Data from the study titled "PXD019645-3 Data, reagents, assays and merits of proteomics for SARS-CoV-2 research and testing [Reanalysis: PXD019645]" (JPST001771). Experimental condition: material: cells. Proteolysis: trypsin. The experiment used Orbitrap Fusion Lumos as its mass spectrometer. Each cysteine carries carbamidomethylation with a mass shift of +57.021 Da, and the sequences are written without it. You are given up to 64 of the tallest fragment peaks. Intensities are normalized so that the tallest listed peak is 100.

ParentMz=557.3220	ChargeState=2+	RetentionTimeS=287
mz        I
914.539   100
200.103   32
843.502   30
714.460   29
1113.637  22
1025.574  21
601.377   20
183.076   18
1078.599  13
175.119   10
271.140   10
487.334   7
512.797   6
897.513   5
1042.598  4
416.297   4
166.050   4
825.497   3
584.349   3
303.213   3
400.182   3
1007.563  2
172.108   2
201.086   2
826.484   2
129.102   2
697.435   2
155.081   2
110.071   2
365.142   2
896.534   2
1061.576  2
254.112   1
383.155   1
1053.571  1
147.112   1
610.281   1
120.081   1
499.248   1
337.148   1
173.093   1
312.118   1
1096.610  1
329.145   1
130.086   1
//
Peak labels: 172.108 is a2, 173.093 is internal-AE-CO, 175.119 is y1, 183.076 is b2-NH3, 200.103 is b2, 201.086 is internal-AE, 254.112 is b3-NH3, 271.140 is b3, 303.213 is y2, 329.145 is internal-QAE, 383.155 is b4-NH3, 400.182 is b4, 416.297 is y3, 487.334 is y4, 512.797 is y9-H2O 2+, 584.349 is y5-NH3, 601.377 is y5, 610.281 is b6-NH3, 697.435 is y6-NH3, 714.460 is y6, 825.497 is y7-H2O, 826.484 is y7-NH3, 843.502 is y7, 896.534 is y8-H2O, 897.513 is y8-NH3, 914.539 is y8, 1025.574 is y9-NH3, 1042.598 is y9, 1113.637 is precursor
Candidate: AQAELNALKR, confident, 99%
Modified residues: none
Mass error: -0.7 ppm
Explained intensity: 90%
Backbone bonds with an ion: 9 of 9
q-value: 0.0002
Precursor neutral mass: 1112.629 Da